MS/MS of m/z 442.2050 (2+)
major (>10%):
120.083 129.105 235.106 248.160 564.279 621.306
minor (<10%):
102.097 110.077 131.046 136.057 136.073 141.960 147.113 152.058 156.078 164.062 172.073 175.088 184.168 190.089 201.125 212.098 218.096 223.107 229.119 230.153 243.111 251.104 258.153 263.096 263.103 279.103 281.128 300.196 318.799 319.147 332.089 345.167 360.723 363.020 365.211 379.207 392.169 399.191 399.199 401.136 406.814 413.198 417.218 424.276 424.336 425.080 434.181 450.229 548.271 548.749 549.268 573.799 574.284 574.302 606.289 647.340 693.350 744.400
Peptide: DFGNAMTK (99%)
Theoretical neutral mass: 882.3906 Da; Precursor mass error: +5.5 ppm; Bond coverage: 6 of 7
Explained peaks: 621.306 (y6), 235.106 (a2), 120.083 (F immonium), 248.160 (y2), 129.105 (y1-H2O), 564.279 (y5), 147.113 (y1), 263.103 (b2), 434.181 (b4), 450.229 (y4), 172.073 (int GN), 230.153 (y2-H2O), 243.111 (int GNA), 379.207 (y3)

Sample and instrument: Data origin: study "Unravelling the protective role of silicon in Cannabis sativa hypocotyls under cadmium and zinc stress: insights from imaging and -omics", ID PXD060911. The sample comes from Cannabis sativa. Sample details: material: hypocotyl; treatment: control. The proteins had been digested by trypsin. Spectra from TripleTOF 6600, fragmentation method CID.